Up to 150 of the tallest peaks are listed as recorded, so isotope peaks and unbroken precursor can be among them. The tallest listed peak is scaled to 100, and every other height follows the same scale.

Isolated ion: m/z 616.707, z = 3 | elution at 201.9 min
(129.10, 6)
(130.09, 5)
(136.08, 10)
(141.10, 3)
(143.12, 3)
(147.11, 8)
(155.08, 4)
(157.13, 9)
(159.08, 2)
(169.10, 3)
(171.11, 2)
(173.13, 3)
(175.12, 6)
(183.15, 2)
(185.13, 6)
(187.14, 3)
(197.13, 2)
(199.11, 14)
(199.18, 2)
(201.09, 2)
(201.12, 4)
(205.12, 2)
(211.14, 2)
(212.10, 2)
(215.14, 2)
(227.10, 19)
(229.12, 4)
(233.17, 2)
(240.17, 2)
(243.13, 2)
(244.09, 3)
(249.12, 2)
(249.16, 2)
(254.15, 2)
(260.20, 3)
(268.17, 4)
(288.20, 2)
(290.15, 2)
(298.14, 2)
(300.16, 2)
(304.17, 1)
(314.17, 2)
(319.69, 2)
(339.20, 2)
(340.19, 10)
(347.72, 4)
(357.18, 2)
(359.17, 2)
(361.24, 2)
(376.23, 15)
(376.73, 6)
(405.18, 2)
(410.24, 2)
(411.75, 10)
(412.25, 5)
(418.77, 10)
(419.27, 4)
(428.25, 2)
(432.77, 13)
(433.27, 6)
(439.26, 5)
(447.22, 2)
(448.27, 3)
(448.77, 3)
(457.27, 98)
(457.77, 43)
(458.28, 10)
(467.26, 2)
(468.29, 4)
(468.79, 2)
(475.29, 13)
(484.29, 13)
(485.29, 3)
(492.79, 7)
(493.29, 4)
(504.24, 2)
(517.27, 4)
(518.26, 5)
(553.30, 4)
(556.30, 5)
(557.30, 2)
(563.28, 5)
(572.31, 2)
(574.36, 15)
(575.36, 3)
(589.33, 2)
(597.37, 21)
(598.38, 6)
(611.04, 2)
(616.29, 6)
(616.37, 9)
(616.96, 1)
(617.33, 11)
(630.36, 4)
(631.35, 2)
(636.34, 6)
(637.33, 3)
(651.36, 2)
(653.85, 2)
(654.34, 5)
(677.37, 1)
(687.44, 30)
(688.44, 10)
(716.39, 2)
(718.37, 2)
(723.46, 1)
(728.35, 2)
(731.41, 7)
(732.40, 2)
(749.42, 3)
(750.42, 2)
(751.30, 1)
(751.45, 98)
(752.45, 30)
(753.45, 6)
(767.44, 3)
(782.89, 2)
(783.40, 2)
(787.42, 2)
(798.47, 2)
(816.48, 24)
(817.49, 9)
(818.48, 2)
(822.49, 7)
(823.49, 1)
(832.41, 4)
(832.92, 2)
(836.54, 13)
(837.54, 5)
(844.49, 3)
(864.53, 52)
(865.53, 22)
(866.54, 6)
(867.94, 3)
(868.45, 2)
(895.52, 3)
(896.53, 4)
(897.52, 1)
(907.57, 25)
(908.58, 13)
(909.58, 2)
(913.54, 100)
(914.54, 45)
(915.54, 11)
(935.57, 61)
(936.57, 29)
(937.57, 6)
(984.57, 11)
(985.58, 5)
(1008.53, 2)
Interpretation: LRVDLPGLAPELVNTLK
Certainty: almost certain, 99%
Mods: none; Calculated mass: 1847.0880 Da; Stretches of unproven order: L1-D4
Peak labels:
* 129.10 = y1-H2O
* 130.09 = y1-NH3
* 141.10 = int. AP-CO
* 143.12 = int. GL-CO
* 147.11 = y1
* 155.08 = int. PG
* 157.13 = int. LA-CO
* 169.10 = int. AP
* 171.11 = int. GL
* 183.15 = int. LP-CO
* 185.13 = int. LA
* 187.14 = int. TL-CO
* 197.13 = int. TL-H2O
* 199.11 = int. PE-CO
* 201.12 = int. DL-CO
* 211.14 = int. LP
* 215.14 = int. TL
* 227.10 = int. PE
* 229.12 = int. DL
* 243.13 = int. EL
* 260.20 = y2
* 268.17 = int. LPG
* 298.14 = int. APE
* 339.20 = b6-NH3²⁺
* 340.19 = int. PEL
* 347.72 = b6²⁺
* 361.24 = y3
* 376.23 = b7²⁺
* 376.73 = b7²⁺ M+1
* 428.25 = int. LVNT
* 432.77 = b8²⁺
* 433.27 = b8²⁺ M+1
* 448.27 = y8-H2O²⁺
* 457.27 = y8²⁺
* 457.77 = y8²⁺ M+1
* 458.28 = y8²⁺ M+2
* 467.26 = b4-NH3
* 468.29 = b9²⁺
* 468.79 = b9²⁺ M+1
* 475.29 = y4
* 484.29 = b4
* 492.79 = y9²⁺
* 493.29 = y9²⁺ M+1
* 553.30 = int. PELVN
* 574.36 = y5
* 575.36 = y5 M+1
* 597.37 = b5
* 598.38 = b5 M+1
* 687.44 = y6
* 688.44 = y6 M+1
* 751.45 = b7
* 752.45 = b7 M+1
* 753.45 = b7 M+2
* 798.47 = y7-H2O
* 816.48 = y7
* 817.49 = y7 M+1
* 818.48 = y7 M+2
* 836.54 = a8
* 837.54 = a8 M+1
* 864.53 = b8
* 865.53 = b8 M+1
* 866.54 = b8 M+2
* 895.52 = y8-H2O
* 907.57 = a9
* 908.58 = a9 M+1
* 909.58 = a9 M+2
* 913.54 = y8
* 914.54 = y8 M+1
* 915.54 = y8 M+2
* 935.57 = b9
* 936.57 = b9 M+1
* 937.57 = b9 M+2
* 984.57 = y9
* 985.58 = y9 M+1

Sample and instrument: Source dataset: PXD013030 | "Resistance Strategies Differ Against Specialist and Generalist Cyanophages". Sample details: organism: Synechococcus; treatment: cyanophage infection. Digestion of the proteins employed trypsin. Measured on Q Exactive (HCD).